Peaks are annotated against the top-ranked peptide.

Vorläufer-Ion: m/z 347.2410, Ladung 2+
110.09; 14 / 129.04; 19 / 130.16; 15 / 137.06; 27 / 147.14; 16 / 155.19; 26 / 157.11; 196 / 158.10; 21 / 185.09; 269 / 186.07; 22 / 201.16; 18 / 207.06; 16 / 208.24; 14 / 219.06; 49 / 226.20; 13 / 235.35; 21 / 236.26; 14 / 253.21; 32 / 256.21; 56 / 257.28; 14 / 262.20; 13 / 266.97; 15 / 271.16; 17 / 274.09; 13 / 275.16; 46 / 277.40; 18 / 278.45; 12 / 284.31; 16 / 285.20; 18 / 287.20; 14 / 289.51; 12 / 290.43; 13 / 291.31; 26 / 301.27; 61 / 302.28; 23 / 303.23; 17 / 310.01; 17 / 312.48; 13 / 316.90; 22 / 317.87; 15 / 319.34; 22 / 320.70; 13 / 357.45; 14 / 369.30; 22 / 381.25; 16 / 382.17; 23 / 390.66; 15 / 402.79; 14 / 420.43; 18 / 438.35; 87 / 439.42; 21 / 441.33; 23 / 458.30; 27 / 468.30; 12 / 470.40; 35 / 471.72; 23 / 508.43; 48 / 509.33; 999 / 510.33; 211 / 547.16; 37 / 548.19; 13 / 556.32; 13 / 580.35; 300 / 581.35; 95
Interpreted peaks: y1 at 155.19, y4 at 438.35, y5 at 509.33, y6 at 580.35, b2 at 185.09, b3 at 256.21, b4 at 369.30, y1-H2O at 137.06, a2 at 157.11, y4 13C at 439.42, y5 13C at 510.33, y6 13C at 581.35
Proposed peptide: LAAIVAK[Label:13C(6)15N(2)]
Match confidence: secure
Molecular formula: C26[13C]6H60N6[15N]2O8; Error: -0.2 ppm; Intensity explained: 68%; Bonds covered: 5 of 6; Organism: Homo sapiens; Order taken from the database: V5-A6

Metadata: The biological material was derived from Homo sapiens. Experimental condition: strain: RPE-1; material: cell lysate; extract: GFP nanotrap immunoprecipitation; silac channels: GFP (light), GFP-SNX3 (medium), GFP-SNX12 (heavy). The digestion used trypsin. How were the spectra acquired? On LTQ Orbitrap Velos, using CID. Fragment masses are of low resolution, good to about 0.5 m/z.